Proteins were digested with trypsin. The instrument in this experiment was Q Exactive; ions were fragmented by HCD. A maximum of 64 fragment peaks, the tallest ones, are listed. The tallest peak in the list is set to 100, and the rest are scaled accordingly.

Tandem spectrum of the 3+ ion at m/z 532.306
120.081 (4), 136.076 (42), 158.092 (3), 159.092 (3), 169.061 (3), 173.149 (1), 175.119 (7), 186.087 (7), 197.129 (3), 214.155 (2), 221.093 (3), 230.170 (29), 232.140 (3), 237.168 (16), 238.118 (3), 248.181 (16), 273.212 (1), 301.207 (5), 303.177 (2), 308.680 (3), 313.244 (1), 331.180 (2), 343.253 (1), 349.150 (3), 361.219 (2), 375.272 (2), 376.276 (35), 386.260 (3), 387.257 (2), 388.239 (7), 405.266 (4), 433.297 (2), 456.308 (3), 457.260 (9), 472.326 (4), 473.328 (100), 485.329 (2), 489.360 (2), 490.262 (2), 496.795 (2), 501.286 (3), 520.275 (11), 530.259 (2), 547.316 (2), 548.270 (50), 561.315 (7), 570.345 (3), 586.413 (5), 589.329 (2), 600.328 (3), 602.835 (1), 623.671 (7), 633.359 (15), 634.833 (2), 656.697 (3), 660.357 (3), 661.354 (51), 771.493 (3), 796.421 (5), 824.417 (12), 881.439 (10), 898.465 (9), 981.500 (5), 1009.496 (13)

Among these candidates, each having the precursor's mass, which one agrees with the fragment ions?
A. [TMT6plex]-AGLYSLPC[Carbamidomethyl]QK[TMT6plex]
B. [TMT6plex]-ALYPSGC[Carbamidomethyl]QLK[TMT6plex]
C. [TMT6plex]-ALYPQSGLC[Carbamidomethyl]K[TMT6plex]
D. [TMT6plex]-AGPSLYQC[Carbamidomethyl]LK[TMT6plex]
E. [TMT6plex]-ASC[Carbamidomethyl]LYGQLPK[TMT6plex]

Final answer: E, [TMT6plex]-ASC[Carbamidomethyl]LYGQLPK[TMT6plex]. Matched b and y ions per candidate: 2 for A, 3 for B, 2 for C, 3 for D and 12 for E.

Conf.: 99%
Labelled peaks:
- 473.33: y2
- 661.35: b4
- 548.27: b3
- 136.08: imm. Y
- 376.28: y1
- 230.17: cleaved tag
- 237.17: y2^2
- 633.36: a4
- 1009.50: b7
- 824.42: b5
- 520.28: a3
- 881.44: b6
- 186.09: internal GQ
- 388.24: b2
- 586.41: y3
- 301.21: b1
- 981.50: a7
- 796.42: a5
- 349.15: internal YGQ
- 221.09: internal YG
- 771.49: y5
- 158.09: internal GQ-CO
- 530.26: b3-H2O
- 273.21: a1